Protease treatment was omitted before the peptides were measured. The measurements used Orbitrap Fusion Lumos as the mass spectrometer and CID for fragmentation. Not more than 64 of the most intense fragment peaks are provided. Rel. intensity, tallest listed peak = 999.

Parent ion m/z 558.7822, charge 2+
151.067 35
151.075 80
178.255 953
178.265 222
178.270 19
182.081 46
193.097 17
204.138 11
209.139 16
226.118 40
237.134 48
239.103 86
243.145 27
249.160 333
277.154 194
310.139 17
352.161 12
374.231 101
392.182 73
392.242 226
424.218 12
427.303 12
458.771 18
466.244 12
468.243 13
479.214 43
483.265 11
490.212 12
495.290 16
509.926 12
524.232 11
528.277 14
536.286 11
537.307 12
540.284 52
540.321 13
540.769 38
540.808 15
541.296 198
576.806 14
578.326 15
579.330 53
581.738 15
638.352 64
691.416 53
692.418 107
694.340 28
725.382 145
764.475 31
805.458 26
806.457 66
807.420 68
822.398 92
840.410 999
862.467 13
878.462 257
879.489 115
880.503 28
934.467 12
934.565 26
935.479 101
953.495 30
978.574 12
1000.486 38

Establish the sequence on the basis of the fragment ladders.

The uncharged mass of the precursor at m/z 558.7822 (2+) is 1115.550 Da.

y series, C-terminal end first, starting from the mass of water plus a proton (19.018):
y1 182.081: +163.063 = Y
y2 239.103: +57.022 = G
y3 310.139: +71.036 = A
y? 638.352: +328.213 = an unresolved gap
y? 725.382: +87.030 = S
y? 840.410: +115.028 = D
y? 953.495: +113.085 = L/I
What remains between the final y ion and the whole peptide (MH+)? 163.06 = Y

b series, reading in from the N-terminus, initial value a proton (1.007):
b2 277.154: +276.147 = a gap that may be L/I + Y (this step gives no order)
b3 392.182: +115.028 = D
b4 479.214: +87.032 = S
b6 694.340: +215.126 = a gap that may be K + S (this step gives no order)
b7 807.420: +113.080 = L/I
b8 878.462: +71.042 = A
b9 935.479: +57.017 = G
Last b ion to whole peptide (MH+, less water): 163.07 = Y

These singly charged ions give only part of the sequence: YLDS{215.126}LAGY. Leu and Ile weigh the same, so both are written L.

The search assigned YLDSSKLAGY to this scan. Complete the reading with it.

215.126 Da is SK, whose residues add up to 215.127.
Whole peptide: calculated 1115.550 Da, measured 1115.550.

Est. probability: 0.99
Explained peaks: 840.410 (y8) | 249.160 (a2) | 878.462 (b8) | 277.154 (b2) | 725.382 (y7) | 935.479 (b9) | 822.398 (y8-H2O) | 239.103 (y2) | 392.182 (b3) | 807.420 (b7) | 638.352 (y6) | 182.081 (y1) | 479.214 (b4) | 953.495 (y9) | 694.340 (b6) | 310.139 (y3) | 468.243 (b9 2+)
Looks chimeric with: HVDLLINKY [z=2] - 237.134 (b2) | 352.161 (b3) | 424.218 (y3) | 578.326 (b5) | 691.416 (b6) | 805.458 (b7)